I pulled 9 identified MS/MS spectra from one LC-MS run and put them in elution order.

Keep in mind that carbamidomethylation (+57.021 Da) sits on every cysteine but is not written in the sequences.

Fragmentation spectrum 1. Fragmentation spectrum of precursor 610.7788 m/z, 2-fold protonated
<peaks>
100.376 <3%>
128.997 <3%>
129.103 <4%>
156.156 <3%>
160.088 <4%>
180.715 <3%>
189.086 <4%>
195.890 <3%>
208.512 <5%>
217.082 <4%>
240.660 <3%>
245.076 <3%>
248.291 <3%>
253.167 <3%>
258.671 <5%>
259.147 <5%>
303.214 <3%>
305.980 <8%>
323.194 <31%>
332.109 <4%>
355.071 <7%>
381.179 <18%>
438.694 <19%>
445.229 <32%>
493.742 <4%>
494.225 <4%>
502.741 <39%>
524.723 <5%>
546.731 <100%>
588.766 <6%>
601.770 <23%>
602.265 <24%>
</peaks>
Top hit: TDDEDEGRRK
Chance of being right: 0.90
Other candidates: -
Error: +0.1 ppm
Interpreted peaks: 129.10 = y1-H2O, 189.09 = a2, 217.08 = b2, 245.08 = internal DE, 303.21 = y2, 323.19 = y5²⁺, 332.11 = b3, 445.23 = y7²⁺, 493.74 = y8-H2O²⁺, 494.23 = y8-NH3²⁺, 502.74 = y8²⁺, 601.77 = parent-H2O²⁺, 602.27 = parent-NH3²⁺

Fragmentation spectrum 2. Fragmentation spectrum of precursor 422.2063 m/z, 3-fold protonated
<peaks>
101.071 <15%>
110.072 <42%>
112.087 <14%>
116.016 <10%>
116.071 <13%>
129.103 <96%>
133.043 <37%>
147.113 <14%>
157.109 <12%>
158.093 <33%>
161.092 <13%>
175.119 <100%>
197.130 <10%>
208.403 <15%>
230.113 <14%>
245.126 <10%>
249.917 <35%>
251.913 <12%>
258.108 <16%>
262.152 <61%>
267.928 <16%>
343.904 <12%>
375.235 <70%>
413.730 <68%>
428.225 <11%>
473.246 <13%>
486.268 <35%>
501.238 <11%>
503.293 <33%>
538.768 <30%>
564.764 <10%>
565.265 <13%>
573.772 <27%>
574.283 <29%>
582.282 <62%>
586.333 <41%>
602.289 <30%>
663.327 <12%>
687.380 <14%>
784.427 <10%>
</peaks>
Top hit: TSRQECQLSR
Chance of being right: 0.99
Other candidates: -
Error: -1.5 ppm
Interpreted peaks: 101.07 = Q immonium, 112.09 = R-NH3 immonium, 133.04 = C(cam) immonium, 157.11 = y1-H2O, 158.09 = y1-NH3, 161.09 = a2, 175.12 = y1, 230.11 = internal QE-CO, 245.13 = y2-NH3, 258.11 = internal QE, 262.15 = y2, 375.24 = y3, 473.25 = b4, 486.27 = y4-NH3, 501.24 = internal SRQE, 503.29 = y4, 538.77 = y8²⁺, 573.77 = y9-NH3²⁺, 582.28 = y9²⁺, 602.29 = b5, 663.33 = y5

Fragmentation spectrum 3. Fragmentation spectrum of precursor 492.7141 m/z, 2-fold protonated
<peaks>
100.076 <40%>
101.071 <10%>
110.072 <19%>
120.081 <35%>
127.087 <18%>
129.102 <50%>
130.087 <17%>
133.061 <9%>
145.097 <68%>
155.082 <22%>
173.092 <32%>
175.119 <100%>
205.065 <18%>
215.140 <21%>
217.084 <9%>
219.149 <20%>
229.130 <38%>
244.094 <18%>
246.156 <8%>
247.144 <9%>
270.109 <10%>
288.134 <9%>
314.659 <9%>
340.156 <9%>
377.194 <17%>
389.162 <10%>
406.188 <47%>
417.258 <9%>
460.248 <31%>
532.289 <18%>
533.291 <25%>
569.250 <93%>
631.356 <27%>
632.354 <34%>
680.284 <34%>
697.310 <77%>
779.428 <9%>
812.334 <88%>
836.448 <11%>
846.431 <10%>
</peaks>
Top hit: ATDQYCAR
Chance of being right: 0.99
Other candidates: -
Error: +0.6 ppm
Interpreted peaks: 101.07 = Q immonium, 145.10 = a2, 155.08 = b2-H2O, 173.09 = b2, 175.12 = y1, 217.08 = internal TD, 229.13 = y2-NH3, 244.09 = internal DQ, 246.16 = y2, 270.11 = b3-H2O, 389.16 = y3-NH3, 406.19 = y3, 569.25 = y4, 680.28 = y5-NH3, 697.31 = y5, 812.33 = y6

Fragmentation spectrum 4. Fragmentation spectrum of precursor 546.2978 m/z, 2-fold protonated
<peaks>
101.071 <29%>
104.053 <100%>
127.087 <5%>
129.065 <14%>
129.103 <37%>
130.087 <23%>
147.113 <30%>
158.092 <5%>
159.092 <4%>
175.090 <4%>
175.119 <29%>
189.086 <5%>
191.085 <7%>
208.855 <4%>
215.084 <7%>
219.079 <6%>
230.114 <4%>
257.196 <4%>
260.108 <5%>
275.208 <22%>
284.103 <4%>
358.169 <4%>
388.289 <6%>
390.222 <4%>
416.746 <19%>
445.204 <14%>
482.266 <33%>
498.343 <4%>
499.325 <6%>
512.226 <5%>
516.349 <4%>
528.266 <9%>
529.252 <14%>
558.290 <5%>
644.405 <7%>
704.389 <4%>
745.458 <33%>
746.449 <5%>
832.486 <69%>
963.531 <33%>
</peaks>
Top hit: GAMSTQQIKK
Chance of being right: 0.99
Other candidates: -
Error: +0.5 ppm
Interpreted peaks: 101.07 = a2, 104.05 = M immonium, 129.07 = b2, 129.10 = y1-H2O, 130.09 = y1-NH3, 147.11 = y1, 189.09 = internal ST, 191.09 = internal MS-CO, 219.08 = internal MS, 230.11 = internal TQ, 257.20 = y2-H2O, 260.11 = b3, 275.21 = y2, 358.17 = internal TQQ, 388.29 = y3, 416.75 = y7²⁺, 445.20 = internal STQQ, 482.27 = y8²⁺, 499.33 = y4-NH3, 516.35 = y4, 644.41 = y5, 745.46 = y6, 832.49 = y7, 963.53 = y8

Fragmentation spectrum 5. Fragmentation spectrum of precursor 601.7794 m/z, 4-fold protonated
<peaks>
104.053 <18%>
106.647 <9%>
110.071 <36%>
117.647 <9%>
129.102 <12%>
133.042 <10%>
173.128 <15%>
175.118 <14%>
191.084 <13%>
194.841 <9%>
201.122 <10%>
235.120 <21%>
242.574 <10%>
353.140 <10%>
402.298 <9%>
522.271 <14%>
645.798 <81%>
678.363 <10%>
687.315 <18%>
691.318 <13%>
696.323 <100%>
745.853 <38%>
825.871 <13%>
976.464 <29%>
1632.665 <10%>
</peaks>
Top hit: MSPHSLTCVTSSHWDRPYSR
Chance of being right: 0.90
Other candidates: -
Error: +1.5 ppm
Interpreted peaks: 104.05 = M immonium, 110.07 = H immonium, 133.04 = C(cam) immonium, 173.13 = internal SL-CO, 175.12 = y1, 191.08 = a2, 201.12 = internal SL, 235.12 = internal PH, 645.80 = y10²⁺, 678.36 = y5, 687.32 = y11-H2O²⁺, 696.32 = y11²⁺, 745.85 = y12²⁺, 825.87 = y13²⁺

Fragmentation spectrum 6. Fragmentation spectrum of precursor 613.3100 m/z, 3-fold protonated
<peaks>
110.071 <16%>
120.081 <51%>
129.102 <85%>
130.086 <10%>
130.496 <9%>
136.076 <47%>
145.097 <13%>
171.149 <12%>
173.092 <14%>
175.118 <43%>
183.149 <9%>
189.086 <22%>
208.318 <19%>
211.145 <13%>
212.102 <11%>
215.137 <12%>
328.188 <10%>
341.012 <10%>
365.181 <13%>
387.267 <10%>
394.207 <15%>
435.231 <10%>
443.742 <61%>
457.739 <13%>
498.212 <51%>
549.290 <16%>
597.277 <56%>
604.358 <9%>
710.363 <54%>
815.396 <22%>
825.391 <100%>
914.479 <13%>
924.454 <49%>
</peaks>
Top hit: STFHKDVVVDLVCYR
Chance of being right: 0.90
Other candidates: -
Error: -6.0 ppm
Interpreted peaks: 110.07 = H immonium, 120.08 = F immonium, 136.08 = Y immonium, 175.12 = y1, 189.09 = b2, 328.19 = internal VDL, 457.74 = b8²⁺, 498.21 = y3, 597.28 = y4, 710.36 = y5, 815.40 = b7, 825.39 = y6, 924.45 = y7

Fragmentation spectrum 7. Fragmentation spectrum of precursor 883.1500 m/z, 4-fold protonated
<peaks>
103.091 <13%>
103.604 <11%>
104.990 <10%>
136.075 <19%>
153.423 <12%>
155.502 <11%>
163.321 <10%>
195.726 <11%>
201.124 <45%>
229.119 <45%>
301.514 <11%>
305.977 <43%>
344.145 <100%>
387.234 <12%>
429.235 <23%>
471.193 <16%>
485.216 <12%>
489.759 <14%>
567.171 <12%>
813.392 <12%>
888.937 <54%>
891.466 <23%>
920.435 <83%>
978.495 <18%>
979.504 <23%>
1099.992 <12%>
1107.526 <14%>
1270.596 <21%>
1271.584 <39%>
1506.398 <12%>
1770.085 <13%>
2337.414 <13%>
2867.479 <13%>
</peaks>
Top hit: IDDIYGDQHLVCTCPPM[Oxidation]EVYESPFSEQKR
Chance of being right: 0.90
Other candidates: -
Error: +2.1 ppm
Interpreted peaks: 136.08 = Y immonium, 201.12 = a2, 229.12 = b2, 344.15 = b3, 471.19 = internal PPM[Oxidation]E, 489.76 = y8²⁺, 891.47 = y7, 920.44 = y15²⁺, 978.50 = y8, 1107.53 = y9, 1270.60 = y10

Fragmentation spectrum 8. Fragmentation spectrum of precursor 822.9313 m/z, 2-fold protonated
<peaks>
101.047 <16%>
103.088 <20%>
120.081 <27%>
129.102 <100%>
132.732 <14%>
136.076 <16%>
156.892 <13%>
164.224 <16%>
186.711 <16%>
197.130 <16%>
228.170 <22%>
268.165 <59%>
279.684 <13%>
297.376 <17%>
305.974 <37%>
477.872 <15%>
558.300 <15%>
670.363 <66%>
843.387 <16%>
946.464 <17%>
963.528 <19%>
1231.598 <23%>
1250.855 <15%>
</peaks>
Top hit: VKWGDIEFPPPFGR
Chance of being right: 0.90
Other candidates: -
Error: +1.2 ppm
Interpreted peaks: 120.08 = F immonium, 228.17 = b2, 670.36 = y6, 946.46 = y8, 1231.60 = y11

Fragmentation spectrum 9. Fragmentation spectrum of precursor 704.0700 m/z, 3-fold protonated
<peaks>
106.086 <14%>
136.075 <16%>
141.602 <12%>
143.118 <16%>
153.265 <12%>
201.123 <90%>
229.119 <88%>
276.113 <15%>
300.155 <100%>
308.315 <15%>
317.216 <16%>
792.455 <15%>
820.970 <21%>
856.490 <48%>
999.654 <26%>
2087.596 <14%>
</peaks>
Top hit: DLAVAGPEMQVKLLQSLGLK
Chance of being right: 0.90
Other candidates: -
Error: +0.7 ppm
Interpreted peaks: 201.12 = a2, 229.12 = b2, 300.16 = b3, 317.22 = y3, 792.46 = y14²⁺, 820.97 = y15²⁺, 856.49 = y16²⁺, 999.65 = y9

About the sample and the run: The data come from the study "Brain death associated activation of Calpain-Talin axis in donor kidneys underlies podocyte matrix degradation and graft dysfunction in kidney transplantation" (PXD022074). Sample origin: Homo sapiens. The sample: run type: fraction series; material: kidney cortex biopsy, pooled; fraction: gel slice 07. Digestion of the proteins employed trypsin. Acquisition was done on Q Exactive HF.